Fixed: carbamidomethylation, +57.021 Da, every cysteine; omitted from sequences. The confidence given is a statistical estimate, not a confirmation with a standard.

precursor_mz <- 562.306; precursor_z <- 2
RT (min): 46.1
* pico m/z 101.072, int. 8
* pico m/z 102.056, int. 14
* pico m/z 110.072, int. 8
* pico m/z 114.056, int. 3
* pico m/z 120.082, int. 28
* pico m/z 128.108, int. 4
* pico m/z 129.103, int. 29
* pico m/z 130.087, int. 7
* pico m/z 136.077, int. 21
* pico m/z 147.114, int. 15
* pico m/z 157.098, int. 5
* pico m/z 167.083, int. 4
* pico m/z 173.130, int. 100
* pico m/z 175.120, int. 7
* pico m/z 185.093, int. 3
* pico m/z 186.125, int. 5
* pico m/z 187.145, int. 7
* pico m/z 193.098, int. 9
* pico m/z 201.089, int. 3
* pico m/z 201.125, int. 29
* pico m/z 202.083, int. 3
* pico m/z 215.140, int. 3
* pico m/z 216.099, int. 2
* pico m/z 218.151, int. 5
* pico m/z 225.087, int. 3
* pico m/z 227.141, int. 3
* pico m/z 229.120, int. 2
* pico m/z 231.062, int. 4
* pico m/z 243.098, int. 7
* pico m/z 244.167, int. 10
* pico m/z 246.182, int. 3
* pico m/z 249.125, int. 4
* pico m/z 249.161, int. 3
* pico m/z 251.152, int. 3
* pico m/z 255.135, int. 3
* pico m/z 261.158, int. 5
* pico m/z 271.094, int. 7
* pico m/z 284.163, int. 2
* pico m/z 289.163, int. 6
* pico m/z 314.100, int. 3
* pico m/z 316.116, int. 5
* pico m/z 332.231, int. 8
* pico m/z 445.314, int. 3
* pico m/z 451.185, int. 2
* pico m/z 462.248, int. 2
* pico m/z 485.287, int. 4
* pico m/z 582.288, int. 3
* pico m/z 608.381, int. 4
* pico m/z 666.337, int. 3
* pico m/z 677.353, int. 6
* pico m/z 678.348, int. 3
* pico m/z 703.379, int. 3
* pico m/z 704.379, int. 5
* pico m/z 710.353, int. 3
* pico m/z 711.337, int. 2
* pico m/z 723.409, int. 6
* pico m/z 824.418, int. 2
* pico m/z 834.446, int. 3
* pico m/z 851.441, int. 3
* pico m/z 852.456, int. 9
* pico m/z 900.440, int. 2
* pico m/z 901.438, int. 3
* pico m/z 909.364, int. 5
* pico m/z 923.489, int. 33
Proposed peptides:
  SIAEDYLGKK, 99%
Calculated monoisotopic mass: 1122.5921 Da | Intensity explained: 60% | Backbone bonds with an ion: 7 of 9 | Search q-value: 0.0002 | Species: Candida albicans | Neutral mass: 1122.597 Da | Residues the ladder does not order: S1-I2, G8-K9
Peak annotations: 147.11 = y1 | 332.23 = y3 | 445.31 = y4 | 608.38 = y5 | 723.41 = y6 | 852.46 = y7 | 923.49 = y8 | 462.25 = y8++ | 201.13 = b2 | 129.10 = y1-H2O | 130.09 = y1-NH3 | 834.45 = y7-H2O | 173.13 = a2 | 244.17 = a3 | 186.13 = int(GK) | 201.09 = int(AE) | 316.12 = int(AED) | 102.06 = Imm-E | 136.08 = Imm-Y

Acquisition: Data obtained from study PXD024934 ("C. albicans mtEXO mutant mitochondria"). Material from Candida albicans was analysed. The sample was digested using trypsin. For these measurements the instrument was LTQ Orbitrap Elite and fragmentation was done by HCD.